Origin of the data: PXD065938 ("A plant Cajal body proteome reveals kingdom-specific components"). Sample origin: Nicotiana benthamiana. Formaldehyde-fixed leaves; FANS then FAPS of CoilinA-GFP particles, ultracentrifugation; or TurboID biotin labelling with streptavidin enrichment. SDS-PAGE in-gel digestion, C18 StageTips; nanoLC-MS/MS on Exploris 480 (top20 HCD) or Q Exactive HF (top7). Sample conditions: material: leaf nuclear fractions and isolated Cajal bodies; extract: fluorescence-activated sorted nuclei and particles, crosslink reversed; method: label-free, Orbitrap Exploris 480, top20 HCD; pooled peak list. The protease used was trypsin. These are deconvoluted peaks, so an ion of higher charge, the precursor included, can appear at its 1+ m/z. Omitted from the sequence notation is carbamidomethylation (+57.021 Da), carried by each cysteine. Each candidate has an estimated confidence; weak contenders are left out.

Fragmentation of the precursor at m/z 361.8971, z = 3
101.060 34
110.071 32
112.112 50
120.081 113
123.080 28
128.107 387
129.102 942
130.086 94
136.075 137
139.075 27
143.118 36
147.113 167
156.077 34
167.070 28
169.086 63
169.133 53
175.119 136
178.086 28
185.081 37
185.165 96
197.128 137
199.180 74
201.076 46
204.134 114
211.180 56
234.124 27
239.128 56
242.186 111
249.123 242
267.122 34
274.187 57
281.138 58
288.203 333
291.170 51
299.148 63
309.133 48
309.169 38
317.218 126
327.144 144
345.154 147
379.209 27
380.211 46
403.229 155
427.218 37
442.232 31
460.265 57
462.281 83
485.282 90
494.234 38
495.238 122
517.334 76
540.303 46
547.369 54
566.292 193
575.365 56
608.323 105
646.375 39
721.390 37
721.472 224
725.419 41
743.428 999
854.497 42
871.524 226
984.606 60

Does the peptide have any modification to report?
No, there is none to report.

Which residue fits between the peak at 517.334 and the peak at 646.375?
The step is 129.041; glutamate (E) has residue mass 129.043 and matches it.

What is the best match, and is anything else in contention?
VLKPESILGK
Probability correct: 99%

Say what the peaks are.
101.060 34 ?
110.071 32 ?
112.112 50 ?
120.081 113 ?
123.080 28 ?
128.107 387 ?
129.102 942 y1-H2O
130.086 94 y1-NH3
136.075 137 ?
139.075 27 ?
143.118 36 ?
147.113 167 y1
156.077 34 ?
167.070 28 ?
169.086 63 ?
169.133 53 ?
175.119 136 ?
178.086 28 ?
185.081 37 ?
185.165 96 a2
197.128 137 ?
199.180 74 ?
201.076 46 ?
204.134 114 y2
211.180 56 ?
234.124 27 ?
239.128 56 ?
242.186 111 ?
249.123 242 ?
267.122 34 ?
274.187 57 ?
281.138 58 ?
288.203 333 ?
291.170 51 ?
299.148 63 ?
309.133 48 ?
309.169 38 ?
317.218 126 y3
327.144 144 ?
345.154 147 ?
379.209 27 ?
380.211 46 ?
403.229 155 ?
427.218 37 internal PESI
442.232 31 internal KPES
460.265 57 ?
462.281 83 ?
485.282 90 ?
494.234 38 ?
495.238 122 ?
517.334 76 y5
540.303 46 internal PESIL
547.369 54 ?
566.292 193 ?
575.365 56 ?
608.323 105 ?
646.375 39 y6
721.390 37 ?
721.472 224 ?
725.419 41 y7-H2O
743.428 999 y7
854.497 42 y8-NH3
871.524 226 y8
984.606 60 y9

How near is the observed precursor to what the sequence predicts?
The calculated m/z is 361.8973, so the error is -0.4 ppm.

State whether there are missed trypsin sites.
Zero missed sites.

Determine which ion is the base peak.
It is y7 at m/z 743.428: the last 7 residues (PESILGK), charge 1+.